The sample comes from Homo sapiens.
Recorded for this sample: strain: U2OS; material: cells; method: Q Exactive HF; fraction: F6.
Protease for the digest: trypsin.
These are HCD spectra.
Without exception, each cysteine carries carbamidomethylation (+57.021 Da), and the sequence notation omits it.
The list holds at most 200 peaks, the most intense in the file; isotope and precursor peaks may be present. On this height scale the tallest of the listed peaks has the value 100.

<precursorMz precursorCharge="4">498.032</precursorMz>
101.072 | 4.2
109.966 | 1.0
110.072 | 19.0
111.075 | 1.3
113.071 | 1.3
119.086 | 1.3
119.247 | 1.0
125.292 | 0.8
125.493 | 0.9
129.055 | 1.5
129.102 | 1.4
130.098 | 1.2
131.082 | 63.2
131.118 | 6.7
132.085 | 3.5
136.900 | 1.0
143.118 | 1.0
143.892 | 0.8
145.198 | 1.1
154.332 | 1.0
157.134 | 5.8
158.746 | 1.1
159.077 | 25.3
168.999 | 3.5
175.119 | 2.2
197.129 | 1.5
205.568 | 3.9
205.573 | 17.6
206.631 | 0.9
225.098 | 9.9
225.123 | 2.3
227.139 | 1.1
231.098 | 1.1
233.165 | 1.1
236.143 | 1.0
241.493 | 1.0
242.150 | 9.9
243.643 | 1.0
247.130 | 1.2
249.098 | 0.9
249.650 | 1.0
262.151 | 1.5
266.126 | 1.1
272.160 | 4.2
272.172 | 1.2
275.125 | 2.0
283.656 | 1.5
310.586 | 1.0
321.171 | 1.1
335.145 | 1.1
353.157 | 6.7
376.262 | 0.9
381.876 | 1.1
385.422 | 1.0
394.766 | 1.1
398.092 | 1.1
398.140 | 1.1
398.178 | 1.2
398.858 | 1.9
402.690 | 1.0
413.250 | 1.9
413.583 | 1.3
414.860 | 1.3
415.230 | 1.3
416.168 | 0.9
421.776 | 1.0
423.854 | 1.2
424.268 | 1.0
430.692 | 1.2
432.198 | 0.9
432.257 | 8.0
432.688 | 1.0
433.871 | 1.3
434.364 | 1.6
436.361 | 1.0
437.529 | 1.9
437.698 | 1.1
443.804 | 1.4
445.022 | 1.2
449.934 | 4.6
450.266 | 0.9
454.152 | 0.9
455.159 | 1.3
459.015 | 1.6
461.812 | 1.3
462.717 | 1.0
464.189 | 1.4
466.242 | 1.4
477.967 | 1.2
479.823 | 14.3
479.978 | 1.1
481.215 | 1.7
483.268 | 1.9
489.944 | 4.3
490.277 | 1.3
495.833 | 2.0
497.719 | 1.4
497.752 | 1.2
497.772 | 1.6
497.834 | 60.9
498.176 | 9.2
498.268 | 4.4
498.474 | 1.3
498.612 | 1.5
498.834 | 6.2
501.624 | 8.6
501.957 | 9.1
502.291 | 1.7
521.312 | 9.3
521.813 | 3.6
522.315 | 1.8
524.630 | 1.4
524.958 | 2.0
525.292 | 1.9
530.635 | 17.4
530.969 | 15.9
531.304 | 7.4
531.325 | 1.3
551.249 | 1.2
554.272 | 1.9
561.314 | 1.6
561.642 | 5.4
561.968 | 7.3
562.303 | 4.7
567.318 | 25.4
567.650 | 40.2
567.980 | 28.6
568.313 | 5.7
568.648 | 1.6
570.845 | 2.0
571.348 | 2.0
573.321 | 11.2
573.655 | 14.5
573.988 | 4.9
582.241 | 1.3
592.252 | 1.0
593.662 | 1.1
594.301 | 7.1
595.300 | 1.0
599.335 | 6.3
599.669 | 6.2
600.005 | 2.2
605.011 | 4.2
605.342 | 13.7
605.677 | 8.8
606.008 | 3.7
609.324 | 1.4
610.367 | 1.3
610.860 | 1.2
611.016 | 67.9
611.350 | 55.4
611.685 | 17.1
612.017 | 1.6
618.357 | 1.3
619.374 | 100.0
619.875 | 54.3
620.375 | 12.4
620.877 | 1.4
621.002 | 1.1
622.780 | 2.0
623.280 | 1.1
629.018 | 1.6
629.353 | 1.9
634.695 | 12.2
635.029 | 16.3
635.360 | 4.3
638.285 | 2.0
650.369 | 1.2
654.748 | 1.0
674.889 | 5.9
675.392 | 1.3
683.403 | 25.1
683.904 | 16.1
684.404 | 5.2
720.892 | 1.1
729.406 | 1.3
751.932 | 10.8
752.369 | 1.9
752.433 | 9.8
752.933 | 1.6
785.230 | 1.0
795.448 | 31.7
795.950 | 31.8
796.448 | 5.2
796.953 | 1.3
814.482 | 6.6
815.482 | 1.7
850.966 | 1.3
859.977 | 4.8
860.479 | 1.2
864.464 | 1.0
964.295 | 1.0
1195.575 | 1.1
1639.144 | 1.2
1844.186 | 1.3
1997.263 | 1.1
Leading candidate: SALQSHQPVARPVSVGLSR (confidence 99%)
PTMs: none
Elemental formula: C85H145N29O26
Theoretical neutral mass: 1988.0916 Da
Share of listed intensity explained: 64%
Bonds covered: 15 of 18
Organism: Homo sapiens
Observed mass: 1988.099 Da
Order not fixed by the main ion series: A10-R11, P12-V13, G16-L17
Annotated peaks:
175.119	y1
262.151	y2
432.257	y4
531.325	y5
618.357	y6
814.482	y8
521.312	y10++
570.845	y11++
619.374	y12++
413.250	y12+++
683.403	y13++
751.932	y14++
501.624	y14+++
795.448	y15++
530.635	y15+++
573.321	y16+++
611.016	y17+++
634.695	y18+++
159.077	b2
272.160	b3
752.369	b7
415.230	y4-NH3
610.367	y12-H2O++
610.860	y12-NH3++
674.889	y13-NH3++
850.966	y16-NH3++
720.892	b14-H2O++
131.082	a2
197.129	PV internal
225.098	SH internal
242.150	LQ internal
266.126	HQ internal
335.145	QSH-H2O internal
353.157	QSH internal
424.268	PVAR internal
466.242	LQSH internal
481.215	QSHQ internal
101.072	imm(Q)
110.072	imm(H)
111.075	imm(H) 13C
132.085	a2 13C
413.583	y12+++ 13C
501.957	y14+++ 13C
502.291	y14+++ 13C2
521.813	y10++ 13C
522.315	y10++ 13C2
530.969	y15+++ 13C
531.304	y15+++ 13C2
571.348	y11++ 13C
573.655	y16+++ 13C
573.988	y16+++ 13C2
611.350	y17+++ 13C
611.685	y17+++ 13C2
612.017	y17+++ 13C3
619.875	y12++ 13C
620.375	y12++ 13C2
620.877	y12++ 13C3
635.029	y18+++ 13C
635.360	y18+++ 13C2
675.392	y13-NH3++ 13C
683.904	y13++ 13C
684.404	y13++ 13C2
752.433	y14++ 13C
752.933	y14++ 13C2
795.950	y15++ 13C
796.448	y15++ 13C2
796.953	y15++ 13C3
815.482	y8 13C